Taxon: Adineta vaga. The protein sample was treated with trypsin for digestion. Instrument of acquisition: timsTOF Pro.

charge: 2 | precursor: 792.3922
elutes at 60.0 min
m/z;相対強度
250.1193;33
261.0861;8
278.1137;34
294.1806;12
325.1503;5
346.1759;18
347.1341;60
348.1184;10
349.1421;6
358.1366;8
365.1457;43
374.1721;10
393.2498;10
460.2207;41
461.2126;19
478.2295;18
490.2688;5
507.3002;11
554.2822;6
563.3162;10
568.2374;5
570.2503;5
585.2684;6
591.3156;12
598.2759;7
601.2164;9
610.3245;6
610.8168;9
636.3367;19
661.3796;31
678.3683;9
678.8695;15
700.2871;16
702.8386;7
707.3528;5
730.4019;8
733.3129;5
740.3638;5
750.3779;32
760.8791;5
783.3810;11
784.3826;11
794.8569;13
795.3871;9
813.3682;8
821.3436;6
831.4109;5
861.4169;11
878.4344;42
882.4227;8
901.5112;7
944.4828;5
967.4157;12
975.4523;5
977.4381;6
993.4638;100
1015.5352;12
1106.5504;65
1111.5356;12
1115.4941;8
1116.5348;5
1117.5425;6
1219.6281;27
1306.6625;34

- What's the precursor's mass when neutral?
  1582.770 Da, which is the difference m/z − 1.00728 multiplied by 2.

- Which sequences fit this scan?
  NYSLLDQNENVFK
Probability correct: 0.99
Alternatives: none found

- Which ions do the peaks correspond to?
    250.1193 a2
  261.0861 b2-NH3
  278.1137 b2
  294.1806 y2
  347.1341 b3-H2O
  348.1184 b3-NH3
  358.1366 int. DQN
  365.1457 b3
  393.2498 y3
  460.2207 b4-H2O
  478.2295 b4
  490.2688 y4-NH3
  507.3002 y4
  563.3162 a5
  591.3156 b5
  610.3245 y10++
  636.3367 y5
  750.3779 y6
  783.3810 precursor-H2O++
  861.4169 y7-NH3
  878.4344 y7
  975.4523 y8-H2O
  993.4638 y8
  1106.5504 y9
  1219.6281 y10
  1306.6625 y11

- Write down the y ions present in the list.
  y2, y3, y4, y5, y6, y7, y8, y9, y10 and y11.

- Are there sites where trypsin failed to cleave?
  Missed sites: 0.